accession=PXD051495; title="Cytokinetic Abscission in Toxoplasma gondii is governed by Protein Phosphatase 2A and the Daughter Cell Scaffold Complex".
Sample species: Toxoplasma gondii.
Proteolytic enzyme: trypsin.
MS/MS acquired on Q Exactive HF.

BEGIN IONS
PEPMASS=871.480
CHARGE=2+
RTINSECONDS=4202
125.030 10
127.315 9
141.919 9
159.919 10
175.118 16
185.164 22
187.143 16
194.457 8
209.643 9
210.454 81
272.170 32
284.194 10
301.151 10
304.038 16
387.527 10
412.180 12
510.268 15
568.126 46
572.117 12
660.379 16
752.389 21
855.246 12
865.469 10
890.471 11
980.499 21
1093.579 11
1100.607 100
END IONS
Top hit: LVAETQPITEGFPALR
Reliability: high
Modified residues: none
Intensity explained: 32%
Cleavages seen: 5 of 15
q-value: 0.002
From protein: Translin family protein (TGME49_226720, A0A125YK52)
Protein's organism: Toxoplasma gondii
Stretches of unproven order: L1-A3, E4-Q6, P7-I8, T9-E10, G11-L15
Annotation: 175.118 = y1, 185.164 = a2, 284.194 = b3, 660.379 = y6, 890.471 = y8, 1100.607 = y10